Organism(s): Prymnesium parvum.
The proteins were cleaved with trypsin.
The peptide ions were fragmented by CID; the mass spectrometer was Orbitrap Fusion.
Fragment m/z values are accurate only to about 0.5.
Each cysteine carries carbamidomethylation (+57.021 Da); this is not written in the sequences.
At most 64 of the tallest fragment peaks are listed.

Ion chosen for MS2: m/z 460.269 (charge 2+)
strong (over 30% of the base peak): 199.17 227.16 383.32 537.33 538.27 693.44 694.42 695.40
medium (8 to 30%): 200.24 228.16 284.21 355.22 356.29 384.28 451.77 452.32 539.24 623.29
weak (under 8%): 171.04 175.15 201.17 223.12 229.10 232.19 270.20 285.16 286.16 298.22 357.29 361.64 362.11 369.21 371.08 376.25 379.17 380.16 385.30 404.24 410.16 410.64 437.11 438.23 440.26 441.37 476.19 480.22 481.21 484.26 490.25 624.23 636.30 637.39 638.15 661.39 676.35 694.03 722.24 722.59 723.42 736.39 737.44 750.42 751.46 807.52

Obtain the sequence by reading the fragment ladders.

The precursor has m/z 460.269 and charge 2+, which gives a neutral mass of 918.523 Da.

Starting from water plus a proton (19.018), the y series reads from the C-terminus:
y1 175.15: +156.13 = R
y2 232.19: +57.04 = G
y3 379.17: +146.98 = F
y4 480.22: +101.05 = T
y5 537.33: +57.11 = G
y6 636.30: +98.97 = V
y7 693.44: +57.14 = G
The gap from the last y ion to the whole peptide (MH+) is 226.09, which corresponds to a gap consistent with E + P, or L/I + L/I

b-ion series, N-terminus onward, starting at 1.007 (a proton):
b2 227.16: +226.15 = a gap consistent with E + P, or L/I + L/I
b3 284.21: +57.05 = G
b4 383.32: +99.11 = V
b5 440.26: +56.94 = G

From these steps alone: <226.15>GVGTFGR.

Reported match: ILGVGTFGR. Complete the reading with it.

226.15: IL, 226.168 by calculation
Whole peptide: calculated 918.529 Da, measured 918.523.

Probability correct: 99%
Annotation: 175.15 is y1 | 199.17 is a2 | 227.16 is b2 | 232.19 is y2 | 284.21 is b3 | 355.22 is a4 | 379.17 is y3 | 383.32 is b4 | 440.26 is b5 | 480.22 is y4 | 537.33 is y5 | 636.30 is y6 | 676.35 is y7-NH3 | 693.44 is y7